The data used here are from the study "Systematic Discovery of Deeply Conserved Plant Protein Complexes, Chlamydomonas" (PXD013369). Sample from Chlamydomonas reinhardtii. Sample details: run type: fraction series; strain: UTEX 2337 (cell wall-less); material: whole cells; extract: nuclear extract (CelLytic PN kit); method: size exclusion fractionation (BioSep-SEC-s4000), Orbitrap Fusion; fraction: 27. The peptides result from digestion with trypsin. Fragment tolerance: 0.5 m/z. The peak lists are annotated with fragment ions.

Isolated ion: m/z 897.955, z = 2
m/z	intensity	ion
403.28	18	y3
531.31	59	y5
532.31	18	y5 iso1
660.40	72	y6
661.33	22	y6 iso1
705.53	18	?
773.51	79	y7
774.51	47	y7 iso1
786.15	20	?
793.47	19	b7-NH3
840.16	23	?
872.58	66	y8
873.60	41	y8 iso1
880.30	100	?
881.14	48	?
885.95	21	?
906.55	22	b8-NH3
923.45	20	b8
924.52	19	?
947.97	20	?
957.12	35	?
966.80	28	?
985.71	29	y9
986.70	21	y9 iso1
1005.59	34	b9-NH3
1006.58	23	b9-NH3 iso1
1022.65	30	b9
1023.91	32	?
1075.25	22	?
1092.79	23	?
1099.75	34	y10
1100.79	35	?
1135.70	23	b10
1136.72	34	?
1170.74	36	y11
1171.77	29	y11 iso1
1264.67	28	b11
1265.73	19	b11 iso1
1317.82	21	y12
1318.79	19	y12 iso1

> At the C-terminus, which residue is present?
R (arginine).

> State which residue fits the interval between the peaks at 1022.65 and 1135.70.
The step is 113.05; leucine or isoleucine (L/I) has residue mass 113.08 and matches it.

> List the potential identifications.
1) SFDQFANLVIEGAVER - near certain

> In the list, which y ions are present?
y3, y5, y6, y7, y8, y9, y10, y11 and y12.

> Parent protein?
U6 snRNA-associated Sm-like protein LSm1 (LSM1, A8IVB1), residues 38 to 53.